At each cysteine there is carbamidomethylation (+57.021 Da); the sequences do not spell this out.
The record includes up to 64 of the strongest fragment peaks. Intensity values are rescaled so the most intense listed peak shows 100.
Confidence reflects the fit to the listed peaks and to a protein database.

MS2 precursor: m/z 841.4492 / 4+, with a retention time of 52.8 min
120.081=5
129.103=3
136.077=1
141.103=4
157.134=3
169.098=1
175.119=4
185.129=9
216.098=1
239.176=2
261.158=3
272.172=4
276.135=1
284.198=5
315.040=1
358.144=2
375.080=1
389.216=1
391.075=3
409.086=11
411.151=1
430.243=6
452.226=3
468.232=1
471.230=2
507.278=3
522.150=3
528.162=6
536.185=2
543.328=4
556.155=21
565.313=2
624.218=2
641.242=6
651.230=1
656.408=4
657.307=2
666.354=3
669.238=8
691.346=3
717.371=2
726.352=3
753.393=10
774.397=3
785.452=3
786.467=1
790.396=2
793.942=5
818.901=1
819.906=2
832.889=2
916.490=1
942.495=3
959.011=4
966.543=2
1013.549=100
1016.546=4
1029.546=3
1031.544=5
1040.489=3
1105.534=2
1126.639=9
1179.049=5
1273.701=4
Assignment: VAKYQALGAELNVLPFCSQFIPMEIISAPR
Posterior probability: 0.90
Modifications: only the fixed ones | Chemical formula: C154H244N38O42S2 | Mass error: +3.3 ppm | Intensity explained: 54% | Bonds covered: 11 of 29 | Source protein: Cytosolic 10-formyltetrahydrofolate dehydrogenase (ALDH1L1, O75891) | Location: 70-99 | Taxon: Homo sapiens | Neutral mass: 3361.768 Da
Annotated peaks: 120.081 -> imm(F); 136.077 -> imm(Y); 141.103 -> b3-H2O++; 157.134 -> int(AL-CO); 169.098 -> int(AP); 175.119 -> y1; 185.129 -> int(AL); 216.098 -> int(SQ); 272.172 -> y2; 276.135 -> int(QF); 358.144 -> int(PME); 389.216 -> int(QFI); 430.243 -> y4; 471.230 -> int(IPME); 507.278 -> y9++; 543.328 -> y5; 656.408 -> y6; 785.452 -> y7; 916.490 -> y8; 1013.549 -> y9; 1031.544 -> b10; 1126.639 -> y10; 1273.701 -> y11

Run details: Organism of origin: Homo sapiens. Fragmentation = HCD.